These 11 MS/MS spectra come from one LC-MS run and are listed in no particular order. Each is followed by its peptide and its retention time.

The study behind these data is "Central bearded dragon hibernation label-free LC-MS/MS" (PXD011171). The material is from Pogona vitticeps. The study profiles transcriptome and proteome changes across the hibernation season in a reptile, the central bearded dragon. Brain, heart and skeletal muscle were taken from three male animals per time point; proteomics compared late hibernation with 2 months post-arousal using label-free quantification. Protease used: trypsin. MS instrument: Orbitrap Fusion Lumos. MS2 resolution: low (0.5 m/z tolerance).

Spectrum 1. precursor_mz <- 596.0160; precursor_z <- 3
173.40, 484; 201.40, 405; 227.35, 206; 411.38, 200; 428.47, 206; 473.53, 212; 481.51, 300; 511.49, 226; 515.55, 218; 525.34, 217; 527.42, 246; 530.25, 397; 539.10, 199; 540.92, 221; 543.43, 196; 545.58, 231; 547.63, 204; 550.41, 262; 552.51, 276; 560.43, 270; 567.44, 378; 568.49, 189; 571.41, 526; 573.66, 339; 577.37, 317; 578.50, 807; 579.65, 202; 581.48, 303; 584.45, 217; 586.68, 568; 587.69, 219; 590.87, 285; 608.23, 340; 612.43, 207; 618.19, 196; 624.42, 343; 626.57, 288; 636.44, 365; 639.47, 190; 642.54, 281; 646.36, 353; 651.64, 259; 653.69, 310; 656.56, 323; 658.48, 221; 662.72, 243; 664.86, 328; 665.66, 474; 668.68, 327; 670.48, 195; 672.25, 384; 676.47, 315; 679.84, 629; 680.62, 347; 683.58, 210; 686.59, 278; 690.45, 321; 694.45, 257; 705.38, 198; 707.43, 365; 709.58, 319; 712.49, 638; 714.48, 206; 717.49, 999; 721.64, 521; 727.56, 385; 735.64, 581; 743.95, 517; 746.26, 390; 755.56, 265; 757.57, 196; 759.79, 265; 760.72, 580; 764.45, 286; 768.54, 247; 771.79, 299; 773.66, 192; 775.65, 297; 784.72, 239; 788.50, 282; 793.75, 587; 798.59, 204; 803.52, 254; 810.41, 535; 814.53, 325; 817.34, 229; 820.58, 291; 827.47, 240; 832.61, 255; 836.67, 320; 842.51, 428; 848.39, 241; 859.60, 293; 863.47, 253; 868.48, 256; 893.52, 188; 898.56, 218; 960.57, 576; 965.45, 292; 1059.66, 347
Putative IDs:
1) SLVQGELVTASKAIIEK (99%)
Annotated peaks:
mz,ion
173.40,a(2)
201.40,b(2)
411.38,b(4)-NH3
428.47,b(4)
530.25,y(10)²⁺
543.43,b(11)²⁺
567.44,y(16)³⁺
573.66,y(5)
651.64,y(12)²⁺
679.84,y(13)²⁺
683.58,y(6)-H2O
727.56,b(7)
743.95,y(14)²⁺
788.50,y(7)
793.75,y(15)²⁺
820.58,b(16)²⁺
859.60,y(8)
960.57,y(9)
1059.66,y(10)
tR = 56.1 min

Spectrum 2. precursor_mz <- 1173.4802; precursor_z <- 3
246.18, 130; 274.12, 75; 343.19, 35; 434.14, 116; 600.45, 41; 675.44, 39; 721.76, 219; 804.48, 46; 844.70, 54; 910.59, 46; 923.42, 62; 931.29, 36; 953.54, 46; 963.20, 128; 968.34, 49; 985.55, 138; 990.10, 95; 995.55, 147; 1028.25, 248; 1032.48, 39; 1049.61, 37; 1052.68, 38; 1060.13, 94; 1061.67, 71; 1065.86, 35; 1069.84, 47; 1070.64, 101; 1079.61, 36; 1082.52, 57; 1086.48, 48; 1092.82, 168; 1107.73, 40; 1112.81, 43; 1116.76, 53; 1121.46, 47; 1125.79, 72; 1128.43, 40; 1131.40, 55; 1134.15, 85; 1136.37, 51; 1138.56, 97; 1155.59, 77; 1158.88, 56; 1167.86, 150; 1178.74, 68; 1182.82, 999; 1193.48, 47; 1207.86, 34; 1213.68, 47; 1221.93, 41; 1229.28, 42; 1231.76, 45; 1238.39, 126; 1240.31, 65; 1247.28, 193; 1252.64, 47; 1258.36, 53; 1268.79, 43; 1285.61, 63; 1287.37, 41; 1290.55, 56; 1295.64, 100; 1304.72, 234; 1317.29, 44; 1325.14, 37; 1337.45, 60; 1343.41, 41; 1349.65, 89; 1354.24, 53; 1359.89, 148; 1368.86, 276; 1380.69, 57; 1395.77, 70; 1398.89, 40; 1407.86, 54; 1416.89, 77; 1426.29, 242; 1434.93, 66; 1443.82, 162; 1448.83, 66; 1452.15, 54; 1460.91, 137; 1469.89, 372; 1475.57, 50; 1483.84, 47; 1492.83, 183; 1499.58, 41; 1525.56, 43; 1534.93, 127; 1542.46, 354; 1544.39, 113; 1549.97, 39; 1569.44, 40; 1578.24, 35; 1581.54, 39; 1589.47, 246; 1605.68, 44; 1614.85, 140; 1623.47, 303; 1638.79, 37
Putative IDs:
1) C[Carbamidomethyl]LC[Carbamidomethyl]FSDENEPQC[Carbamidomethyl]C[Carbamidomethyl]MMDNWRPC[Carbamidomethyl]QPLKSR (99%)
Annotated peaks:
mz,ion
246.18,a(2)
274.12,b(2)
434.14,b(3)
600.45,y(5)
721.76,y(11)²⁺
844.70,y(13)²⁺
985.55,y(8)
990.10,y(15)²⁺
1134.15,y(17)²⁺
1155.59,b(9)
1167.86,parent-H2O³⁺
1182.82,y(18)²⁺
1247.28,y(19)²⁺
1252.64,b(10)
1368.86,y(21)²⁺
1380.69,b(11)
1426.29,y(22)²⁺
1469.89,y(23)²⁺
1623.47,y(25)²⁺
tR = 55.5 min

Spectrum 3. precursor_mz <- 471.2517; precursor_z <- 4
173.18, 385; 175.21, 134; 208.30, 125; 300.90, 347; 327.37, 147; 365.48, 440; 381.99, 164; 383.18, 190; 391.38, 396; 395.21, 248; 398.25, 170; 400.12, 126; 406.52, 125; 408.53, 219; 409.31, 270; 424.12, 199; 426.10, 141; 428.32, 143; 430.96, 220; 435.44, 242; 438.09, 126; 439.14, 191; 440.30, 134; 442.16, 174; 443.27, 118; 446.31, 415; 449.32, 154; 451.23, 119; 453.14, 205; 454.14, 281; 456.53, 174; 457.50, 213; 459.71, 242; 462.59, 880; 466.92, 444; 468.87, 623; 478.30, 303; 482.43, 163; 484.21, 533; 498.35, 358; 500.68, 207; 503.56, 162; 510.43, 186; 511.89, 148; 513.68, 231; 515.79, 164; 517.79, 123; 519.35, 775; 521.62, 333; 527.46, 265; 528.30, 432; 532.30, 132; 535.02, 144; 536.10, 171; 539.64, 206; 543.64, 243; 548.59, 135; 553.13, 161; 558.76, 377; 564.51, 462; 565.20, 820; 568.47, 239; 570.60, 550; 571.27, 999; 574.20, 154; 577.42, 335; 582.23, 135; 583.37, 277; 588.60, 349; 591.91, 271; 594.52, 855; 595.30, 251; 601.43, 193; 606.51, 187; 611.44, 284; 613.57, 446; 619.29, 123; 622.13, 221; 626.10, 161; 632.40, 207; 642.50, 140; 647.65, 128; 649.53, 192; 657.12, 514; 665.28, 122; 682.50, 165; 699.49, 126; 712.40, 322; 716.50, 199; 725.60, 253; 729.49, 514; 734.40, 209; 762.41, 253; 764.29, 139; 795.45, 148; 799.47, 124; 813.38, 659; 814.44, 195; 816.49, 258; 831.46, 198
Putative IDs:
1) TAEMHSPKALSPIKSER (99%)
Annotated peaks:
mz,ion
173.18,b(2)
175.21,y(1)
365.48,y(6)²⁺
391.38,y(3)
466.92,parent-H2O⁴⁺
484.21,y(13)³⁺
498.35,b(14)³⁺
519.35,y(4)
565.20,y(10)²⁺
577.42,b(11)²⁺
594.52,y(16)³⁺
613.57,y(11)²⁺
626.10,b(12)²⁺
632.40,y(5)
657.12,y(12)²⁺
682.50,b(13)²⁺
725.60,y(13)²⁺
729.49,y(6)
816.49,y(7)
tR = 37.7 min

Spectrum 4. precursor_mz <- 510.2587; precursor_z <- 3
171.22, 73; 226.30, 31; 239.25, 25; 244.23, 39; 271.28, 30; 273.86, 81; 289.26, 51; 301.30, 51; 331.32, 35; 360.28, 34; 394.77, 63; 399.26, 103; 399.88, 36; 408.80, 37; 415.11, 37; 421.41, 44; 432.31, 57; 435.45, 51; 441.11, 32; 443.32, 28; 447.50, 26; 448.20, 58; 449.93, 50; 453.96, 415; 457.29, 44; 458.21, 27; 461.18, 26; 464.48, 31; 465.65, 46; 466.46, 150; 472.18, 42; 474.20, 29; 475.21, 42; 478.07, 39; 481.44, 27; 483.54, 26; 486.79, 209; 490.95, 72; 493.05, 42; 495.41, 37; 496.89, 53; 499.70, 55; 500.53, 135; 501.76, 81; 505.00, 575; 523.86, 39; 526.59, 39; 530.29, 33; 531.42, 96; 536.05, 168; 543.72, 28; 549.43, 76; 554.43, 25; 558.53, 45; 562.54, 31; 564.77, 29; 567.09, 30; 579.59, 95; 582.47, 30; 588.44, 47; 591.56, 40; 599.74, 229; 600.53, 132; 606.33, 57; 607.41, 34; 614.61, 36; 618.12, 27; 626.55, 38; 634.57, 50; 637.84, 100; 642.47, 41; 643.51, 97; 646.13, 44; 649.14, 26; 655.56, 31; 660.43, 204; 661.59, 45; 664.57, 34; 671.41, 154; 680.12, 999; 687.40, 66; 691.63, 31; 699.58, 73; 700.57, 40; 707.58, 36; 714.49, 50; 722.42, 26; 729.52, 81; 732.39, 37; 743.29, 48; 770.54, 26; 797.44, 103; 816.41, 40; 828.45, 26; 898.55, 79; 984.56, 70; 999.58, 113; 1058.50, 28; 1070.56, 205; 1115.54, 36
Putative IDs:
1) AVC[Carbamidomethyl]KATTHEVMGPK (99%)
Annotated peaks:
mz,ion
171.22,b(2)
244.23,y(2)
301.30,y(3)
399.26,y(7)²⁺
432.31,y(4)
453.96,y(12)³⁺
486.79,y(13)³⁺
500.53,y(9)²⁺
530.29,b(5)
531.42,y(5)
536.05,y(10)²⁺
599.74,y(11)²⁺
643.51,b(12)²⁺
660.43,y(6)
661.59,y(6) 13C
680.12,y(12)²⁺
729.52,y(13)²⁺
732.39,b(7)
797.44,y(7)
898.55,y(8)
999.58,y(9)
1070.56,y(10)
tR = 32.1 min

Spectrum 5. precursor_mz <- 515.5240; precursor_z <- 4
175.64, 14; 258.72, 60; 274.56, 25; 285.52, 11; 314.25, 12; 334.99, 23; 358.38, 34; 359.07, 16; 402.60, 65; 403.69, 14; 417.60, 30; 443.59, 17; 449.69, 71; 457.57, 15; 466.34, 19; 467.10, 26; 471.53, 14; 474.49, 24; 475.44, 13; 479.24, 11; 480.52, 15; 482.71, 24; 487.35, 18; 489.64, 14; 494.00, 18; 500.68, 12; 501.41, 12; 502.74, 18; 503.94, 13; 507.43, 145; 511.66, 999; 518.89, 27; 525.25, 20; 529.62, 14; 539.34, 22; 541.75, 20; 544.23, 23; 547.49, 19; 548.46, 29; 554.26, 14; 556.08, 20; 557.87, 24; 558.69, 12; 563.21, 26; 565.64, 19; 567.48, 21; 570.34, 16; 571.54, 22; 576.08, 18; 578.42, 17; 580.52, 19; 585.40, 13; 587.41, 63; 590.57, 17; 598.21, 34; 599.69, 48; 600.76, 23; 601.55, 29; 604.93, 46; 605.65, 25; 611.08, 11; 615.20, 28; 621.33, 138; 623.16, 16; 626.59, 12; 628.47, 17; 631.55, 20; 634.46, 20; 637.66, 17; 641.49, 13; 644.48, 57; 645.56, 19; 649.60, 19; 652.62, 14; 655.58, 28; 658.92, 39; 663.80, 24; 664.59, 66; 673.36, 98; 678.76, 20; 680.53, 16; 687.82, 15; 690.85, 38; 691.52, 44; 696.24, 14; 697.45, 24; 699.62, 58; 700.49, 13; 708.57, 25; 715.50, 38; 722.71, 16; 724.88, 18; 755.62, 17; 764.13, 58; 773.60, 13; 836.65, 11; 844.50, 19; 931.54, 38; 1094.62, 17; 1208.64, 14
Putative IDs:
1) QMKNIVHNYSEAEIKVR (99%)
Annotated peaks:
mz,ion
604.93,y(10)²⁺
644.48,y(5)
645.56,y(5) 13C
708.57,b(12)²⁺
715.50,y(6)
931.54,y(8)
tR = 44.3 min

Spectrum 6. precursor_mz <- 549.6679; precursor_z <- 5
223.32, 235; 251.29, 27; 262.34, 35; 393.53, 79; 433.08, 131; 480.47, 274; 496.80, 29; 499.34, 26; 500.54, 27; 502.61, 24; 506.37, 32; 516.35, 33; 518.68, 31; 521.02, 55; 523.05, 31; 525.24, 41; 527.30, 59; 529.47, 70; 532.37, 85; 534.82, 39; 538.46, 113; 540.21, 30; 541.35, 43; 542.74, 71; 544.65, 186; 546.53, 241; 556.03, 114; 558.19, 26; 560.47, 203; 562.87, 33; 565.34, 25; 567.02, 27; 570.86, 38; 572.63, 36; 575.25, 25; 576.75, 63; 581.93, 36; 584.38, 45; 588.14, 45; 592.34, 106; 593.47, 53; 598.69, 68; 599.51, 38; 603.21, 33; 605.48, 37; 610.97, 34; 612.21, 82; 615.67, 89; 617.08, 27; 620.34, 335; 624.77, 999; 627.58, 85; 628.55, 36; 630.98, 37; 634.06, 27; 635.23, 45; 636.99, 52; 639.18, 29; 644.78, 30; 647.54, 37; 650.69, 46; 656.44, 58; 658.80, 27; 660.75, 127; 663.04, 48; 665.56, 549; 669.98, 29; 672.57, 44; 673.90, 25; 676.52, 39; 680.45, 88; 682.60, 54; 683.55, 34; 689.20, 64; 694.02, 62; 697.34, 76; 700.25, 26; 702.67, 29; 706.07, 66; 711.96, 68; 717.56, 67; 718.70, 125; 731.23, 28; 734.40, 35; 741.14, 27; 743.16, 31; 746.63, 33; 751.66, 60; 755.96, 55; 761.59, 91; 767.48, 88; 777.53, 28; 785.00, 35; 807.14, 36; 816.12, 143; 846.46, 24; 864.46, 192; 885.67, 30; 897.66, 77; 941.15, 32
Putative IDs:
1) SYERESMERPQKGSSKPSSLSMSR (99%)
Annotated peaks:
mz,ion
223.32,a(2)
251.29,b(2)
262.34,y(2)
433.08,y(8)²⁺
480.47,y(4)
546.53,parent-H2O⁵⁺
665.56,b(5)
680.45,y(6)
761.59,b(12)²⁺
767.48,y(7)
864.46,y(8)
tR = 35.7 min

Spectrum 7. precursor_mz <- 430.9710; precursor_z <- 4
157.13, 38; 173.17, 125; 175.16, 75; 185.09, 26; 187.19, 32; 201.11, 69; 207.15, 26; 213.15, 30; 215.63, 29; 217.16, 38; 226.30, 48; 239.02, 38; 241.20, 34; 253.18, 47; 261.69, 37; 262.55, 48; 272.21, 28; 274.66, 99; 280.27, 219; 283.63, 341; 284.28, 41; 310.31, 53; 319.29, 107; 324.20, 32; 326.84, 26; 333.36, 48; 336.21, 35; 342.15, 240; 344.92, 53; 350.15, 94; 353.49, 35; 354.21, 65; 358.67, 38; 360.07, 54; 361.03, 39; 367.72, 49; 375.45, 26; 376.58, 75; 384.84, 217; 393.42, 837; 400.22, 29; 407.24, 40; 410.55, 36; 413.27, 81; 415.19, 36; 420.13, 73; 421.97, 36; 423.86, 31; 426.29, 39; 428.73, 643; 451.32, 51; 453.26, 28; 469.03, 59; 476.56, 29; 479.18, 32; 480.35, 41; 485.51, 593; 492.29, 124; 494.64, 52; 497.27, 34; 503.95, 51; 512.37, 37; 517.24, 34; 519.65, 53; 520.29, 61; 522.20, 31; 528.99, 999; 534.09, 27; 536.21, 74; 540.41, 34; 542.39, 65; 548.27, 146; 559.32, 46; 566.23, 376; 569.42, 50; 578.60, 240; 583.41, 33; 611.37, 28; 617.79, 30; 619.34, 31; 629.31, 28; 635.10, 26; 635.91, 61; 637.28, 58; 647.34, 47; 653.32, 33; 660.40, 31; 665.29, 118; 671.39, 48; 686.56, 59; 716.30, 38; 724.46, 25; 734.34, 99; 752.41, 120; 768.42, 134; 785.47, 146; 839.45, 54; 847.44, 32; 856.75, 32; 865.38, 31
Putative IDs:
1) PDHTDVSLAPEERVR (99%)
Annotated peaks:
mz,ion
175.16,y(1)
185.09,a(2)
213.15,b(2)
280.27,y(4)²⁺ or y(7)-H2O³⁺
283.63,b(5)²⁺
350.15,b(3)
393.42,y(6)²⁺
413.27,y(3)-NH3
428.73,y(7)²⁺
451.32,b(4)
485.51,y(8)²⁺
528.99,y(9)²⁺
548.27,b(5)-H2O
559.32,y(4)
566.23,b(5)
578.60,y(10)²⁺
647.34,b(6)-H2O
665.29,b(6)
734.34,b(7)-H2O
752.41,b(7)
768.42,y(6)-NH3
785.47,y(6)
865.38,b(8)
tR = 39.6 min

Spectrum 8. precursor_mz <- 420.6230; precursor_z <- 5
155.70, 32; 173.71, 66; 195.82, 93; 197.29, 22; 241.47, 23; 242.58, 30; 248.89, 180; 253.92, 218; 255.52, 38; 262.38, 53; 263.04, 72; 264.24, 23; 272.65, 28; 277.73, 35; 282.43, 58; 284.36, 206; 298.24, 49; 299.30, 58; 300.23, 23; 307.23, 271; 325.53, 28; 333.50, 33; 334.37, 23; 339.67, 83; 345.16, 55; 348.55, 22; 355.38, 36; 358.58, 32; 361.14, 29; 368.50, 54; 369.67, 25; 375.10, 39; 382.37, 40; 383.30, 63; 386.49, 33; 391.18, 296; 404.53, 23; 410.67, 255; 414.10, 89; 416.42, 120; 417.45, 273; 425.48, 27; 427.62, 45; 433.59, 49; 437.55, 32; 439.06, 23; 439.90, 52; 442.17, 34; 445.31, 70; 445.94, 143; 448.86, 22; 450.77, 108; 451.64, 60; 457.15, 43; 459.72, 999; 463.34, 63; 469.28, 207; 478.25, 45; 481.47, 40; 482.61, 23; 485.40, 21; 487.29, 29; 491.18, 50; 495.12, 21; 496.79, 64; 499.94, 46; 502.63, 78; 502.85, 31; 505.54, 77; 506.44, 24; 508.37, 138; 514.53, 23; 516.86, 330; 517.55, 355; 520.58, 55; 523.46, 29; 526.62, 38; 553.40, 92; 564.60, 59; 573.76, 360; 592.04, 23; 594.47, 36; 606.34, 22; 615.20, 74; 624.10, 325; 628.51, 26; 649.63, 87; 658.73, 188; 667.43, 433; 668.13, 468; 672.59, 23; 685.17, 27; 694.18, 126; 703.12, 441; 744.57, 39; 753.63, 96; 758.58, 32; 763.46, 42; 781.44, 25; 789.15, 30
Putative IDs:
1) HGSKLATASTIDHARHGSPR (99%)
Annotated peaks:
mz,ion
391.18,y(7)²⁺
416.42,y(4)
417.45,parent-H2O⁵⁺
459.72,y(8)²⁺
523.46,b(5)
553.40,y(5)
573.76,y(10)²⁺
594.47,b(6)
624.10,y(11)²⁺
667.43,y(12)²⁺
694.18,y(13)-H2O²⁺
703.12,y(13)²⁺
753.63,y(14)²⁺
tR = 34.3 min

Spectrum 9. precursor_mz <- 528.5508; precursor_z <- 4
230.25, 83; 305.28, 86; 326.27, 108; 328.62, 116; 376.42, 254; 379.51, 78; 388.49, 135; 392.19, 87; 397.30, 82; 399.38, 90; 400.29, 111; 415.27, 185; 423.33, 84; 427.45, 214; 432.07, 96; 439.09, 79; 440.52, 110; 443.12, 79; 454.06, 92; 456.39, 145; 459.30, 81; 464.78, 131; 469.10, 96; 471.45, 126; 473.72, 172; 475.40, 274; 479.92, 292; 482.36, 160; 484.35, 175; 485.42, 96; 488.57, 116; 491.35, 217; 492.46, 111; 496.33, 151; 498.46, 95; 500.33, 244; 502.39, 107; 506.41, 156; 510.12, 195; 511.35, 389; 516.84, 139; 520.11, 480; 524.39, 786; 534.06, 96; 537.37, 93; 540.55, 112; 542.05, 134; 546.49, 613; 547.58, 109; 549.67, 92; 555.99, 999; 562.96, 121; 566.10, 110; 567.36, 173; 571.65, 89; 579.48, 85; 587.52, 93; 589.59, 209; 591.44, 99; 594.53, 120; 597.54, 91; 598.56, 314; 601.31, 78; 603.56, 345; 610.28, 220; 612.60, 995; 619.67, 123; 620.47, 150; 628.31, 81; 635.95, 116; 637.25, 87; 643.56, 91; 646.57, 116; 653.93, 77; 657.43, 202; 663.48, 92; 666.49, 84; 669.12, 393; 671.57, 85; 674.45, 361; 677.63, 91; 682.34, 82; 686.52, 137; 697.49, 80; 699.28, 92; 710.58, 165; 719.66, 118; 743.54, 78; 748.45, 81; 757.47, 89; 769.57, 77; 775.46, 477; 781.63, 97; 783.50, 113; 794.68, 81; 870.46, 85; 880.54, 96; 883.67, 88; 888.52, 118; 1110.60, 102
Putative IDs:
1) ARKPSGPSVTELLTQAVAASK (99%)
Annotated peaks:
mz,ion
305.28,y(3)
376.42,y(4)
475.40,y(5)
491.35,b(10)²⁺
524.39,parent-H2O⁴⁺
546.49,y(6)
547.58,y(6) 13C
555.99,b(11)²⁺
566.10,y(11)²⁺
597.54,b(6)
612.60,b(12)²⁺
669.12,b(13)²⁺
674.45,y(7)
719.66,b(14)²⁺
775.46,y(8)
781.63,b(8)
783.50,b(15)²⁺
880.54,b(9)
888.52,y(9)
1110.60,b(11)
tR = 58.3 min

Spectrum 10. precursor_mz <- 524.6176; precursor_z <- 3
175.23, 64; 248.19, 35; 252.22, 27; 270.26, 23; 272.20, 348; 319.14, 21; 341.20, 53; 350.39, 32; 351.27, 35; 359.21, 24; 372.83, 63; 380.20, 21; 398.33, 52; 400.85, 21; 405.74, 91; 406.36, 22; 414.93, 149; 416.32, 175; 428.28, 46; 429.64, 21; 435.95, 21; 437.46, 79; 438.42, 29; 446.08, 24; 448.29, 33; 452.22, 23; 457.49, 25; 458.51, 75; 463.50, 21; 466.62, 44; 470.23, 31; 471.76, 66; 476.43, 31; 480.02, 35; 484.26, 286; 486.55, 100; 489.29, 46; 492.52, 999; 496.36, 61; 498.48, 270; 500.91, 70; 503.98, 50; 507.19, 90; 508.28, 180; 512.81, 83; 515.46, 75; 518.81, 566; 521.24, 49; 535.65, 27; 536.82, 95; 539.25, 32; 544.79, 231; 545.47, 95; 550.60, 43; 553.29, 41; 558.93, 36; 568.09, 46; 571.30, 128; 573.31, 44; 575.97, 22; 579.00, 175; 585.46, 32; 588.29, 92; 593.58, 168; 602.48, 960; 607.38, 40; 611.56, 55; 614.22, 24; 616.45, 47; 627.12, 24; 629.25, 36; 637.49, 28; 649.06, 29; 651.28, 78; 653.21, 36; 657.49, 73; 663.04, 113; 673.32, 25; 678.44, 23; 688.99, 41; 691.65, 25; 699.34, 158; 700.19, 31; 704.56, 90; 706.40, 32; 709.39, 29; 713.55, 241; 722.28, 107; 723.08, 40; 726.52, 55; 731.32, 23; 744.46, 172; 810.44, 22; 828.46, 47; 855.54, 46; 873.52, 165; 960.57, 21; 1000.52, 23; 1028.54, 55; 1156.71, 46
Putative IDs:
1) [Gln->pyro-Glu]-QRTDSKESLKPATK (99%)
Annotated peaks:
mz,ion
248.19,y(2)
319.14,y(3)
341.20,a(3)
351.27,b(3)-H2O
372.83,y(7)²⁺
398.33,y(4)-H2O
405.74,b(7)-H2O²⁺
414.93,b(7)²⁺
416.32,y(4)
484.26,b(4)
492.52,y(9)-H2O²⁺
518.81,parent-H2O³⁺
544.79,y(10)²⁺
553.29,b(5)-H2O
571.30,b(5)
579.00,b(10)²⁺
593.58,y(11)-H2O²⁺
602.48,y(11)²⁺
657.49,y(6)
663.04,b(12)²⁺
699.34,b(6)
700.19,b(6) 13C
704.56,b(13)-H2O²⁺
713.55,b(13)²⁺
744.46,y(7)
810.44,b(7)-H2O
828.46,b(7)
873.52,y(8)
1028.54,b(9)
1156.71,b(10)
tR = 29.8 min

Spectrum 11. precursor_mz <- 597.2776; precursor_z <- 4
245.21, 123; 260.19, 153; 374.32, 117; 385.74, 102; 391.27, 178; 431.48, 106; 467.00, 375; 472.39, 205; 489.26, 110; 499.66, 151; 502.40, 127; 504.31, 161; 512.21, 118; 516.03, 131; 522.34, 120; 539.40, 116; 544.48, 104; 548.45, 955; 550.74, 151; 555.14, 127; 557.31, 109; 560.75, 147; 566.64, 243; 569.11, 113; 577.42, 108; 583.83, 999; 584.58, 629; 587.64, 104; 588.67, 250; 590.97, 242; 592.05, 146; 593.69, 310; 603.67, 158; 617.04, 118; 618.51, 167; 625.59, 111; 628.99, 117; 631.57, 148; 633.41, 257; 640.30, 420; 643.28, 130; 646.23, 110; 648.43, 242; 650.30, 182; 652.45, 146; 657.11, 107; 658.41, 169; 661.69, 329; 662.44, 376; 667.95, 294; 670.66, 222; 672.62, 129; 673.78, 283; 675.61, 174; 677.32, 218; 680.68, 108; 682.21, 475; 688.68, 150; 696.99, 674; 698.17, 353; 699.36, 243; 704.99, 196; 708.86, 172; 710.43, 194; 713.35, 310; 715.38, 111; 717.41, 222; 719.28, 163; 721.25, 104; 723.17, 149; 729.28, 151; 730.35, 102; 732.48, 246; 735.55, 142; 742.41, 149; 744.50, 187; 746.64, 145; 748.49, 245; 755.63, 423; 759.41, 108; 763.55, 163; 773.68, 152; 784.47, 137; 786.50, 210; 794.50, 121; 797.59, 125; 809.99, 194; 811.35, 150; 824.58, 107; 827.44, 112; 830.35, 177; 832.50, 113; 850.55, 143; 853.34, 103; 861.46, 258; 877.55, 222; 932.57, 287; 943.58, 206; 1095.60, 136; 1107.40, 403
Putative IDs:
1) MQMLEDEDDLAYAETEKKAR (99%)
Annotated peaks:
mz,ion
260.19,b(2)
374.32,y(3)
391.27,b(3)
467.00,y(8)²⁺
502.40,y(4)
504.31,b(4)
548.45,y(9)²⁺
583.83,y(10)²⁺
631.57,y(5) or y(11)-H2O²⁺
633.41,b(5)
640.30,y(11)²⁺
732.48,y(6)
755.63,y(13)²⁺
763.55,b(13)²⁺
861.46,y(7)
877.55,y(15)²⁺
932.57,y(8)
1095.60,y(9)
1107.40,b(9)
tR = 49.8 min